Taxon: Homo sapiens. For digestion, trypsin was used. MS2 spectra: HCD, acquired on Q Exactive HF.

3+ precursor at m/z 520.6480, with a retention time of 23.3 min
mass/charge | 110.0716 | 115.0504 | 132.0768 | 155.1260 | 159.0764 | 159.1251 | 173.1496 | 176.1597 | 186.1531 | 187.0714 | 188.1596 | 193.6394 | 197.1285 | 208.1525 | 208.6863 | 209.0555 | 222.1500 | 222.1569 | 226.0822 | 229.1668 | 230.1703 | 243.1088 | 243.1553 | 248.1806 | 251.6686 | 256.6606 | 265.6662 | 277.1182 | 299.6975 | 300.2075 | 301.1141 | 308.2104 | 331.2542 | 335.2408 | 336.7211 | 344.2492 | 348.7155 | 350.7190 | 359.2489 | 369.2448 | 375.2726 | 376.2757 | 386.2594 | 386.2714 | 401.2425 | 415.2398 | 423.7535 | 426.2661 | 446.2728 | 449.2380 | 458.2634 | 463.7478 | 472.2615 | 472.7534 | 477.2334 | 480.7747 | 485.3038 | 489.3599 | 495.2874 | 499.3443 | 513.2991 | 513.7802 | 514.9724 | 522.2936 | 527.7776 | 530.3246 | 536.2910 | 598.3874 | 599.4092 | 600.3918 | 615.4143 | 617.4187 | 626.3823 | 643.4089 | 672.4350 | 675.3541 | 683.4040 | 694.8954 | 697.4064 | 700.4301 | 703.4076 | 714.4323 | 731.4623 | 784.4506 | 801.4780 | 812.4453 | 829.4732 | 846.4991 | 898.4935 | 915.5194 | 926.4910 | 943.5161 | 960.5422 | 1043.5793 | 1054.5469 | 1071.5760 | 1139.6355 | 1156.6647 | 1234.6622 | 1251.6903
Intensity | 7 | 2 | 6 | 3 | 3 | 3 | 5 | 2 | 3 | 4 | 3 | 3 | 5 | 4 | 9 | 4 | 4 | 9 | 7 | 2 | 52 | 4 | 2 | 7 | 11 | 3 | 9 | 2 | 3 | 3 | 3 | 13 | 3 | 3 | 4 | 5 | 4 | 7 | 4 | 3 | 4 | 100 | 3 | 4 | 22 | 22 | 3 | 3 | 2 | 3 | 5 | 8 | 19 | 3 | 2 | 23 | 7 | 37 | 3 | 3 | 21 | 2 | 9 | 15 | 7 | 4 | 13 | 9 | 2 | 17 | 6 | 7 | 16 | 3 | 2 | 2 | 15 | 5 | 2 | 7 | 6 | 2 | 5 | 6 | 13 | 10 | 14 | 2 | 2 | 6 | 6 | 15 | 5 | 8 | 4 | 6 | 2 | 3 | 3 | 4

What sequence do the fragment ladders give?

The precursor's neutral mass is 1558.922 Da, given m/z 520.6480 and charge 3+.

From a start of water plus a proton (19.018), the y ions read from the C-terminal end:
y1 376.2757: +357.2579 = K(+229.16)
y2 489.3599: +113.0842 = L/I
y3 617.4187: +128.0588 = Q
y4 731.4623: +114.0436 = N
Gap from the last y ion to MH+: 828.47 = a gap that this step does not resolve

b series, read from the N-terminus, starting from a proton (1.007):
b1 386.2714: +385.2641 = R with the terminal +229.16
b3 530.3246: +144.0532 = a gap that may be G + S (this step gives no order)
b4 643.4089: +113.0843 = L/I
b5 700.4301: +57.0212 = G
b6 829.4732: +129.0431 = E
b7 943.5161: +114.0429 = N
b8 1071.5760: +128.0599 = Q
MH+ less water exceeds the last b ion by 470.34, corresponding to a gap that may be K(+229.16) + L/I (this step gives no order)

Combined: (+229.16)-R[144.0532 Da]LGENQLK(+229.16). These steps give only the mass of each gap. L is written for L/I.

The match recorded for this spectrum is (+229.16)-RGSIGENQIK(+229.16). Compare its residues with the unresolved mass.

144.0532: GS, 144.053 by calculation
Calculated mass 1558.920 Da; observed 1558.922 Da.

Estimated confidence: 99%
Fragment matches: [(159.0764, "int. GE-CO"), (187.0714, "int. GE"), (193.6394, "b1 2+"), (222.1500, "b2 2+"), (230.1703, "intact tag"), (243.1088, "int. NQ"), (256.6606, "b3-H2O 2+"), (265.6662, "b3 2+"), (301.1141, "int. GEN"), (350.7190, "b5 2+"), (359.2489, "y1-NH3"), (376.2757, "y1"), (386.2714, "b1"), (415.2398, "b6 2+"), (426.2661, "b2-NH3"), (463.7478, "b7-NH3 2+"), (472.2615, "b7 2+"), (489.3599, "y2"), (513.2991, "b3-NH3"), (514.9724, "precursor-NH3 3+"), (527.7776, "b8-NH3 2+"), (530.3246, "b3"), (536.2910, "b8 2+"), (599.4092, "y3-H2O"), (600.3918, "y3-NH3"), (615.4143, "a4"), (617.4187, "y3"), (626.3823, "b4-NH3"), (643.4089, "b4"), (672.4350, "a5"), (683.4040, "b5-NH3"), (700.4301, "b5"), (714.4323, "y4-NH3"), (731.4623, "y4"), (801.4780, "a6"), (812.4453, "b6-NH3"), (829.4732, "b6"), (915.5194, "a7"), (926.4910, "b7-NH3"), (943.5161, "b7"), (1043.5793, "a8"), (1054.5469, "b8-NH3"), (1071.5760, "b8")]